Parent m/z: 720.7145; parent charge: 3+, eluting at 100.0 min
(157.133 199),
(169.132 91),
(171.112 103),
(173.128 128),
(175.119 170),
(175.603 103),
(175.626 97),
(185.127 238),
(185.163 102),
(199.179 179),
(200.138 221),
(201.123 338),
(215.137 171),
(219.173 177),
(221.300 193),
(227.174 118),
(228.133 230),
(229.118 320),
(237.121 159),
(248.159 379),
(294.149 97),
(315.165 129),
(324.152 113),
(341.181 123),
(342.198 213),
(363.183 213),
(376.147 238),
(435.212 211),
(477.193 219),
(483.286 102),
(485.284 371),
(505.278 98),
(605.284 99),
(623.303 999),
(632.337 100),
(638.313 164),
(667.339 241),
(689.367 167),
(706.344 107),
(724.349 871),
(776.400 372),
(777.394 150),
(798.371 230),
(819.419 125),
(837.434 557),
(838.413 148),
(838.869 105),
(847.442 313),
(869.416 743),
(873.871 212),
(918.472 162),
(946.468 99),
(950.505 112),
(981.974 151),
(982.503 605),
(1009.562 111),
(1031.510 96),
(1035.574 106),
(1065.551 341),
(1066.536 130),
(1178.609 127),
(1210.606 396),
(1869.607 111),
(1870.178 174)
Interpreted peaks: [(248.159, "y2"), (363.183, "y3"), (623.303, "y5"), (724.349, "y6"), (837.434, "y7"), (950.505, "y8"), (1065.551, "y9"), (1178.609, "y10"), (667.339, "b5"), (798.371, "b6"), (869.416, "b7"), (435.212, "b7^2"), (982.503, "b8"), (1210.606, "b10"), (605.284, "y5-18"), (706.344, "y6-18"), (819.419, "y7-18"), (157.133, "int(AI-28)"), (185.127, "int(AI)"), (199.179, "int(II-28)"), (201.123, "int(EV-28)"), (215.137, "int(LT)"), (227.174, "int(II)"), (229.118, "int(EV)"), (342.198, "int(IID)"), (376.147, "int(PYD)"), (477.193, "int(TPYD)")]
Best match: KEVYFMAIIDILTPYDTK, almost certain, 99%
Monoisotopic mass: 2159.1224 Da; Error: -0.4 ppm; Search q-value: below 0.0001; Taxon: Homo sapiens; Measured neutral mass: 2159.122 Da; Order taken from the database: K1-F5, P14-Y15, T17-K18

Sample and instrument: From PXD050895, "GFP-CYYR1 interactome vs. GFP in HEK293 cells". Biological source: Homo sapiens. Experimental condition: strain: HEK293; material: cell lysate; extract: GFP-Trap affinity pull-down. The digest was prepared with trypsin. The instrument was Q Exactive HF-X, and the fragmentation method was HCD.